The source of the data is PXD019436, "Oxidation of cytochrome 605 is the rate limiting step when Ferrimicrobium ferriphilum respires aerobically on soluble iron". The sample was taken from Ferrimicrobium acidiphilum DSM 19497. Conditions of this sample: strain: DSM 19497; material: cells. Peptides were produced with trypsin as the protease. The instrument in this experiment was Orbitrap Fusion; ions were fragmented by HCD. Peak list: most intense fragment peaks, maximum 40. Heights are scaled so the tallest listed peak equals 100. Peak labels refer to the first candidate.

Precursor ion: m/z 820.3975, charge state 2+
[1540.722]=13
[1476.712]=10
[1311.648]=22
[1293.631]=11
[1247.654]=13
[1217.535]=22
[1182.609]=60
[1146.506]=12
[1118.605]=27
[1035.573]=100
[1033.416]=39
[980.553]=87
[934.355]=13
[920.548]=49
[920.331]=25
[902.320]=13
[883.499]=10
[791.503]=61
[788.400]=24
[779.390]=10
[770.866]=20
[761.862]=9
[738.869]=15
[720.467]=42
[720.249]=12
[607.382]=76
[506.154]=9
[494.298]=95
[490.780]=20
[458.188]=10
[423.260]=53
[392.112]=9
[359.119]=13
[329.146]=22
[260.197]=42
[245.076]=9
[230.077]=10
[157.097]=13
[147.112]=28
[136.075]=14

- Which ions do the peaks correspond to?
  immonium Y 136.08; y(1)+ 147.11; b(2)+ 157.10; int GGD 230.08; int DE 245.08; y(2)+ 260.20; b(4)+ 329.15; int GGDE 359.12; int DEM[Oxidation] 392.11; y(3)+ 423.26; b(5)+ 458.19; y(4)+ 494.30; y(5)+ 607.38; b(7)+ 720.25; y(6)+ 720.47; y(14)-CH4SO++ 738.87; y(14)-H2O++ 761.86; y(14)++ 770.87; precursor-CH4SO++ 788.40; y(7)+ 791.50; b(9)-H2O+ 902.32; b(9)+ 920.33; y(8)+ 920.55; b(10)+ 1033.42; y(9)+ 1035.57; y(10)-CH4SO+ 1118.61; b(11)+ 1146.51; y(10)+ 1182.61; b(12)+ 1217.54; y(11)-CH4SO+ 1247.65; y(11)-H2O+ 1293.63; y(11)+ 1311.65; y(14)+ 1540.72

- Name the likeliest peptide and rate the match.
  VGGDEM[Oxidation]DEAIIAYIK - 0.99